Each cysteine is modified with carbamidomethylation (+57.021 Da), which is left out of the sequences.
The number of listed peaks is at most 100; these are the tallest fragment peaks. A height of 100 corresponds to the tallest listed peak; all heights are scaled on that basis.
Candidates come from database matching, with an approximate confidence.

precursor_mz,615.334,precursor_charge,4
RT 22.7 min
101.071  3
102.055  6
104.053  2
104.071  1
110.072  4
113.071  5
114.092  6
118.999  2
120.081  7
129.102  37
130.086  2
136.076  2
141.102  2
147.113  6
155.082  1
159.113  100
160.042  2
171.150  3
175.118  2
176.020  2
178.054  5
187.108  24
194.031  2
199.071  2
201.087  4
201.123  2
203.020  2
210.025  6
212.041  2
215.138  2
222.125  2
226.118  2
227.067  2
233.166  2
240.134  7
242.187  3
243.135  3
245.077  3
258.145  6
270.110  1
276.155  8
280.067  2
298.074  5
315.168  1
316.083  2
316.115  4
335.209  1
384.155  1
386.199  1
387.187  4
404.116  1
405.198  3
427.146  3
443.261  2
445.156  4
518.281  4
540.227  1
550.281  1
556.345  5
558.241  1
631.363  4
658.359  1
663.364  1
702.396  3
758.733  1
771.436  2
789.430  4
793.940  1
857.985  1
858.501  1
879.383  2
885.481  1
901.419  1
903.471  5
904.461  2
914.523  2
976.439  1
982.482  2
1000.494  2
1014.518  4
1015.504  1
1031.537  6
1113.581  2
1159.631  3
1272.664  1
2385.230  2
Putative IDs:
1) SVEDAEIKTNVLKQNSALLEEK: confident, 99%
Mods: none
Chemical formula: C105H180N28O39
Calculated mass: 2457.2962 Da
Bond coverage: 14 of 21
From protein: Testis-specific serine kinase substrate (Tsks, O54887)
Location: 209-230
Organism: Mus musculus
Observed mass: 2457.307 Da
Residues the ladder does not order: S1-V2, E3-E6, T9-L12
Fragment ions:
147.113  y1
276.155  y2
405.198  y3
518.281  y4
631.363  y5
702.396  y6
789.430  y7
903.471  y8
1031.537  y9
1159.631  y10
793.940  y14^2
857.985  y15^2
914.523  y16^2
187.108  b2
129.102  y1-H2O
130.086  y1-NH3
258.145  y2-H2O
387.187  y3-H2O
1014.518  y9-NH3
159.113  a2
201.087  internal AE
215.138  internal EI-CO
227.067  internal ED-H2O
242.187  internal IK
243.135  internal EI
245.077  internal ED
315.168  internal TNV
316.115  internal EDA
386.199  internal NSAL
443.261  internal KTNV
445.156  internal EDAE
101.071  imm(Q)
102.055  imm(E)

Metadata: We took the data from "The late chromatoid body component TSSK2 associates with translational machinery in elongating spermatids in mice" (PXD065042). The sample was taken from Mus musculus. The sample: strain: C57BL/6; material: testis lysate; treatment: anti-TSSK2 immunoprecipitation; extract: co-immunoprecipitation on Protein G beads. Enzymatic digestion was performed using trypsin. The fragmentation method was HCD, and the measurements were made on Q Exactive HF.